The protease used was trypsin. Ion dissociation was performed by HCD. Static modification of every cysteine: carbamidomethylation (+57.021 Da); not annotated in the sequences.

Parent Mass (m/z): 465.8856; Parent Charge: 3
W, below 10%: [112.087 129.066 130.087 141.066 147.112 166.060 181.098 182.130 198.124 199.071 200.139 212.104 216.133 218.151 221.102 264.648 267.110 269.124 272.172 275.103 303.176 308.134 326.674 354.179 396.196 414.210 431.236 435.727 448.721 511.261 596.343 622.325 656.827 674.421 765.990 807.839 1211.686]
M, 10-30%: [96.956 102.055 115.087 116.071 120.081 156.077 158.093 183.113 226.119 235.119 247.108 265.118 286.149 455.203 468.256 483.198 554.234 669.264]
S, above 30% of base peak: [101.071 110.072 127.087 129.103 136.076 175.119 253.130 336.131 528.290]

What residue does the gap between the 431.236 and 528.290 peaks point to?
Gap 97.054: proline (P), residue mass 97.053.

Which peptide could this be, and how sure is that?
1) [-17.0265]-QSHFADAQPQQR, probability 0.99

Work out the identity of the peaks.
H immonium (110.072) | y4 (528.290) | y1 (175.119) | b3 (336.131) | Q immonium (101.071) | b6 (669.264) | b4 (483.198) | F immonium (120.081) | y1-NH3 (158.093) | a4 (455.203) | b5 (554.234) | y2-NH3 (286.149) | y4^2 (264.648) | a3 (308.134) | y3 (431.236) | R-NH3 immonium (112.087) | y3-NH3 (414.210) | y9^3 (354.179) | y2 (303.176) | y4-NH3 (511.261) | y8-NH3^2 (448.721) | b2 (199.071)